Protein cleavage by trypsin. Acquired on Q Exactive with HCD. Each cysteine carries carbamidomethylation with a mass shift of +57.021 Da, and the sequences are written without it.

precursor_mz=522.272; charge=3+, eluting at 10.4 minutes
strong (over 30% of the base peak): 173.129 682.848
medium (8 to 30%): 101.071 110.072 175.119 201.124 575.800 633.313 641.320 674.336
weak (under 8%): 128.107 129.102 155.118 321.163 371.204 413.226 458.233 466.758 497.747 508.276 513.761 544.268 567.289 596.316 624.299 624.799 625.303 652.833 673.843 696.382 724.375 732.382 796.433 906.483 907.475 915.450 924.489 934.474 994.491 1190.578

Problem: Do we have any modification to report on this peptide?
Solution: No, none.

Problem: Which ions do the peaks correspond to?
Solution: 101.071 (imm(Q)); 110.072 (imm(H)); 173.129 (a2); 175.119 (y1); 201.124 (b2); 321.163 (y5++); 371.204 (VDR internal); 413.226 (y3); 497.747 (y8++); 544.268 (y4); 567.289 (y9-NH3++); 575.800 (y9++); 624.299 (y5-NH3); 624.799 (y10-NH3++); 625.303 (y10-NH3++ iso1); 633.313 (y10++); 641.320 (y5); 673.843 (y11-H2O++); 674.336 (y11-NH3++); 682.848 (y11++); 732.382 (y12++); 796.433 (b7); 906.483 (b8-H2O); 924.489 (b8); 994.491 (y8)

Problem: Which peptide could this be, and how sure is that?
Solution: TVVDRPQQPMTHR 0.99